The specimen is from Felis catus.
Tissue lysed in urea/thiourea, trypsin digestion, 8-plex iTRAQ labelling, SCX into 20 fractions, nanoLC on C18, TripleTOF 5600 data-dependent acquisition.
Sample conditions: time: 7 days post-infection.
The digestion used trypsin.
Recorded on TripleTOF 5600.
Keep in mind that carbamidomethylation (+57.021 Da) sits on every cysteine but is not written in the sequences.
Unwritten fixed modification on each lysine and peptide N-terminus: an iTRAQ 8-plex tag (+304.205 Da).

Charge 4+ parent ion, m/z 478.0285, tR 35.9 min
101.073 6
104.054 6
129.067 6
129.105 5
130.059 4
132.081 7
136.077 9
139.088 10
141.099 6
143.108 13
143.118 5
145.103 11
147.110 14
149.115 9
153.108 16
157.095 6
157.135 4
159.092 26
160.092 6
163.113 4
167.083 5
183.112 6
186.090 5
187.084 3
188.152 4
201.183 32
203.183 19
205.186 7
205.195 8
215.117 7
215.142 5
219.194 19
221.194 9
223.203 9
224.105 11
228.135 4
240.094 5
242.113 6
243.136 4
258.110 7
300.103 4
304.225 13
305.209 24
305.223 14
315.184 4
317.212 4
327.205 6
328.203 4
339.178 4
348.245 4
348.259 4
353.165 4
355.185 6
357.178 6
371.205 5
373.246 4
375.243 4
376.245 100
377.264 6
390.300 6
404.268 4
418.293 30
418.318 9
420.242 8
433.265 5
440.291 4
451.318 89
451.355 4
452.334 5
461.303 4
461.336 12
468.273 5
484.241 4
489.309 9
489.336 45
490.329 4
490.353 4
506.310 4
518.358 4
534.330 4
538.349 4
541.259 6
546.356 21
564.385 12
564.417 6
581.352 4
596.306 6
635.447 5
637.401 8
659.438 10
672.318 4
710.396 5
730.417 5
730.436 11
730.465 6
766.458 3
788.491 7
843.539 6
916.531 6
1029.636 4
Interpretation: ALPSGIEGMNALK, fairly confident, 85%
Mods: only the fixed ones
Elemental formula: C70[13C]14H145N21[15N]2O24S
Calculated mass: 1908.0964 Da
Protein match: LRRCT domain-containing protein (CD180, A0ABI8A885)
Protein positions: 312-324
Observed mass: 1908.085 Da
Fragment annotation: 104.054: immonium M; 224.105: PSG-H2O internal; 242.113: PSG internal; 348.259: a1+; 357.178: GIEG internal; 375.243: y4++; 376.245: b1+; 451.318: y1+; 461.336: a2+; 484.241: PSGIE internal; 489.336: b2+; 541.259: PSGIEG internal; 635.447: y3+; 730.436: b5+; 843.539: b6+